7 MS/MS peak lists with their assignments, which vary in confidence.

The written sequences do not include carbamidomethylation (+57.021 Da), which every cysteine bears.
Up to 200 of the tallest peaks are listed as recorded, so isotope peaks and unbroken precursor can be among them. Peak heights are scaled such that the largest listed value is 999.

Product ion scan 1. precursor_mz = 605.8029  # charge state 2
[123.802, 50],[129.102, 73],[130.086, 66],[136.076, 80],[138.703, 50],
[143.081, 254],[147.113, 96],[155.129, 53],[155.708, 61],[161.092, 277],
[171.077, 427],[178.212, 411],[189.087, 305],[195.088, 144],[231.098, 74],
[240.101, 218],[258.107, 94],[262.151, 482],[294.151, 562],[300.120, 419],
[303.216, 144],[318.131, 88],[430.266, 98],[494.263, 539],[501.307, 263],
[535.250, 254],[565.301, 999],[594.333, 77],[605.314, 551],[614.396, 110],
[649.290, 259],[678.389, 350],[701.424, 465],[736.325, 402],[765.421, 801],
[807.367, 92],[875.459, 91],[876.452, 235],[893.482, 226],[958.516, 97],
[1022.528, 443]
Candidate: STEQSIASLM(+15.99)K (near certain)
Theoretical neutral mass: 1209.5911 Da; Matched intensity: 67%; From protein: MOG interacting and ectopic P-granules protein 1 (LOC113495618, A0A7E5VPI2); Protein positions: 619-629; Taxon: Trichoplusia ni
Peak assignments: 147.113 = y1 | 294.151 = y2 | 494.263 = y4 | 565.301 = y5 | 678.389 = y6 | 765.421 = y7 | 893.482 = y8 | 1022.528 = y9 | 189.087 = b2 | 318.131 = b3 | 129.102 = y1-H2O | 130.086 = y1-NH3 | 430.266 = y4-CH4SO | 501.307 = y5-CH4SO | 701.424 = y7-CH4SO | 875.459 = y8-H2O | 876.452 = y8-NH3 | 171.077 = b2-H2O | 300.120 = b3-H2O | 161.092 = a2 | 231.098 = int TE | 240.101 = int EQ-H2O | 258.107 = int EQ

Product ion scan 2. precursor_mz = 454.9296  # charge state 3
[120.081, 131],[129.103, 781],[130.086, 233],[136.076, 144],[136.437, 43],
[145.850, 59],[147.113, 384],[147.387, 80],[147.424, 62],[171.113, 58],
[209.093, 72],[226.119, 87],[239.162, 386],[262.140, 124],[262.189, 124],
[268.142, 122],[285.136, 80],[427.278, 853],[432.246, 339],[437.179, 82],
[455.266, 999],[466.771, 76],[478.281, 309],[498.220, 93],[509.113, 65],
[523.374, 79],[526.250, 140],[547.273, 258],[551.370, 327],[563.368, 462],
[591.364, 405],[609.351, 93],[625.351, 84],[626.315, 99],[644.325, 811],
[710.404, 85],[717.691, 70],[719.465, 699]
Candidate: (-17.03)-QRPLLKPDGLDK (near certain)
Theoretical neutral mass: 1361.7667 Da; Matched intensity: 55%; From protein: Zinc finger CCHC domain-containing protein 24-like (LOC113497484, A0A7E5VWZ5); Protein positions: 49-60; Taxon: Trichoplusia ni
Peak assignments: 147.113 = y1 | 262.140 = y2 | 432.246 = y4 | 547.273 = y5 | 644.325 = y6 | 268.142 = b2 | 478.281 = b4 | 591.364 = b5 | 719.465 = b6 | 129.103 = y1-H2O | 130.086 = y1-NH3 | 626.315 = y6-H2O | 563.368 = a5 | 171.113 = int GL | 498.220 = int PDGLD

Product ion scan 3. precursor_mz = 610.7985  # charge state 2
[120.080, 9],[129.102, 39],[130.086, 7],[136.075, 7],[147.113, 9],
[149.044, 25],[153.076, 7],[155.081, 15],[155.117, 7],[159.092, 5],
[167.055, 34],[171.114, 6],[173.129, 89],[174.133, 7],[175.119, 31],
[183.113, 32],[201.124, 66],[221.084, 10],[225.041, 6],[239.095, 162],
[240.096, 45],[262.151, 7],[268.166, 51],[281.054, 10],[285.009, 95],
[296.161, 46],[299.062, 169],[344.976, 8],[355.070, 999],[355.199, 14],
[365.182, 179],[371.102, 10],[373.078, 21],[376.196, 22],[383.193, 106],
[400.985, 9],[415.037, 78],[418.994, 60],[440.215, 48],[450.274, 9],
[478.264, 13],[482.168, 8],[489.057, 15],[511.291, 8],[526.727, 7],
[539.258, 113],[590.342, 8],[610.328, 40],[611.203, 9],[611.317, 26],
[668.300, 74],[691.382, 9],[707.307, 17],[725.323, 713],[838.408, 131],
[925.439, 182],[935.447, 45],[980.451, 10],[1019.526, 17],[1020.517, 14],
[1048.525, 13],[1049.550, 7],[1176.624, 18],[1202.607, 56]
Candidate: (-17.03)-QAISLGEYNSR (near certain)
Theoretical neutral mass: 1219.5833 Da; Matched intensity: 47%; From protein: Ankyrin repeat and zinc finger domain-containing protein 1-like (LOC113501801, A0A7E5WDU0); Protein positions: 99-109; Taxon: Trichoplusia ni
Peak assignments: 175.119 = y1 | 262.151 = y2 | 376.196 = y3 | 539.258 = y4 | 668.300 = y5 | 725.323 = y6 | 838.408 = y7 | 925.439 = y8 | 296.161 = b3 | 383.193 = b4 | 707.307 = y6-H2O | 1020.517 = y9-H2O | 365.182 = b4-H2O | 478.264 = b5-H2O | 155.081 = a2 | 268.166 = a3 | 355.199 = a4 | 171.114 = int LG | 173.129 = int IS-CO | 183.113 = int IS-H2O | 201.124 = int IS | 136.075 = immonium Y | 174.133 = int IS-CO isotope

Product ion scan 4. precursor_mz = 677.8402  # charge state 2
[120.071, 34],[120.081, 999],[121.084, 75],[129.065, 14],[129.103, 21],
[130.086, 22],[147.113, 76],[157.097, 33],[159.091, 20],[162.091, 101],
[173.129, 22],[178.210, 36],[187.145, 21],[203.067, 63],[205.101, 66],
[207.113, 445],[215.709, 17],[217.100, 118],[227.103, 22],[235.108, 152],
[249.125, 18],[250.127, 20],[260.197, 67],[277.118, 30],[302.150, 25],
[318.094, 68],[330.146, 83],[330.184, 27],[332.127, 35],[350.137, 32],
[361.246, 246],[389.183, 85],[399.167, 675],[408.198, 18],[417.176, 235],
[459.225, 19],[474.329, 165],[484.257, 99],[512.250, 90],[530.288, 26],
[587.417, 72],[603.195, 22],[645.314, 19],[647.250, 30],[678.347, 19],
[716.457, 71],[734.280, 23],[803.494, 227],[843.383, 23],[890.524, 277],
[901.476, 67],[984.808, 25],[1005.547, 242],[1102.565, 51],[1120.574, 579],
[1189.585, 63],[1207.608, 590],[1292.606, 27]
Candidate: FSDDSSELLTLK (near certain)
Theoretical neutral mass: 1353.6664 Da; Matched intensity: 69%; From protein: Uncharacterized protein LOC113500639 (LOC113500639, A0A7E5W9H9); Protein positions: 166-177; Taxon: Trichoplusia ni
Peak assignments: 147.113 = y1 | 260.197 = y2 | 361.246 = y3 | 474.329 = y4 | 587.417 = y5 | 716.457 = y6 | 803.494 = y7 | 890.524 = y8 | 1005.547 = y9 | 1120.574 = y10 | 1207.608 = y11 | 235.108 = b2 | 350.137 = b3 | 129.103 = y1-H2O | 130.086 = y1-NH3 | 1102.565 = y10-H2O | 1189.585 = y11-H2O | 217.100 = b2-H2O | 332.127 = b3-H2O | 207.113 = a2 | 203.067 = int SD | 318.094 = int SDD | 120.081 = immonium F | 121.084 = immonium F isotope

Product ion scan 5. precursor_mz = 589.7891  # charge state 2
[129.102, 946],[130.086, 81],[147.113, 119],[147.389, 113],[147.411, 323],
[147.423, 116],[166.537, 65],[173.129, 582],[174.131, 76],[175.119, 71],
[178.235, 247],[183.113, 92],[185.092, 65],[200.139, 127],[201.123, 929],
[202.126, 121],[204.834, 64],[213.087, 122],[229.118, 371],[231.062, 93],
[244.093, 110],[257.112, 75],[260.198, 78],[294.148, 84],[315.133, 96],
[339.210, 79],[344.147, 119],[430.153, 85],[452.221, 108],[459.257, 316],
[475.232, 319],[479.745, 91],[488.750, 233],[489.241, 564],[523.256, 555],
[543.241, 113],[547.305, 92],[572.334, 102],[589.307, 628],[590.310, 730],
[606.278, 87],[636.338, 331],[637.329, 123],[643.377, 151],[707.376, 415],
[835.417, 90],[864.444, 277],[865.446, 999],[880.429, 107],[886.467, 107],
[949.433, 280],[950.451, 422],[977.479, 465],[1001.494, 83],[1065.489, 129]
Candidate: LDDQAIASAM(+15.99)K (near certain)
Theoretical neutral mass: 1177.5649 Da; Matched intensity: 41%
Peak assignments: 147.113 = y1 | 294.148 = y2 | 452.221 = y4 | 523.256 = y5 | 636.338 = y6 | 707.376 = y7 | 950.451 = y9 | 1065.489 = y10 | 229.118 = b2 | 344.147 = b3 | 543.241 = b5 | 129.102 = y1-H2O | 130.086 = y1-NH3 | 459.257 = y5-CH4SO | 643.377 = y7-CH4SO | 886.467 = y9-CH4SO | 1001.494 = y10-CH4SO | 201.123 = a2 | 202.126 = a2 isotope

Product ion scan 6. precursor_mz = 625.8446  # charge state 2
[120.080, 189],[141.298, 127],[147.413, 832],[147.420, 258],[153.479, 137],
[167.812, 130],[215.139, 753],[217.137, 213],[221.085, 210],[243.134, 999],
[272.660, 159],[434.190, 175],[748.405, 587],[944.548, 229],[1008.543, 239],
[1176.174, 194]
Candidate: IEFLNLNM(+15.99)LK (toss-up)
Peak assignments: 748.405 = y6 | 1008.543 = y8 | 243.134 = b2 | 215.139 = a2 | 120.080 = immonium F

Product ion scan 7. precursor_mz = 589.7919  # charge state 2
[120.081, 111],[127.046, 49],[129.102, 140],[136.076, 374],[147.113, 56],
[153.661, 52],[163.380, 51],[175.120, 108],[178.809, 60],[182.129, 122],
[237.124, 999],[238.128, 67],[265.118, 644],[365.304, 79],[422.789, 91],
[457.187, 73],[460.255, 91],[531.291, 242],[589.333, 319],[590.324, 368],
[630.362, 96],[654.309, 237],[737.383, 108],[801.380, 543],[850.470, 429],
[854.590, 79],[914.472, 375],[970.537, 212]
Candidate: TYLFSATM(+15.99)TK (very likely)
Theoretical neutral mass: 1177.5689 Da; Matched intensity: 66%
Peak assignments: 147.113 = y1 | 654.309 = y6 | 801.380 = y7 | 914.472 = y8 | 265.118 = b2 | 129.102 = y1-H2O | 737.383 = y7-CH4SO | 850.470 = y8-CH4SO | 237.124 = a2 | 120.081 = immonium F | 136.076 = immonium Y | 238.128 = a2 isotope

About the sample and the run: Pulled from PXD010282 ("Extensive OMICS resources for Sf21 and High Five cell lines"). The study covers Spodoptera frugiperda and Trichoplusia ni. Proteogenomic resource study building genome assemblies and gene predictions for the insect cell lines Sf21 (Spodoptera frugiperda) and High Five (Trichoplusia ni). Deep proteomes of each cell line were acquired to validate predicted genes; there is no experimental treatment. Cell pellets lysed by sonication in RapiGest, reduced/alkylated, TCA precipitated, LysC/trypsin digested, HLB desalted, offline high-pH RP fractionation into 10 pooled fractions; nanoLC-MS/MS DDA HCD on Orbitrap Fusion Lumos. The protein sample was treated with trypsin for digestion. Multiply charged fragments may be listed at their singly charged m/z, since the data were charge-deconvoluted.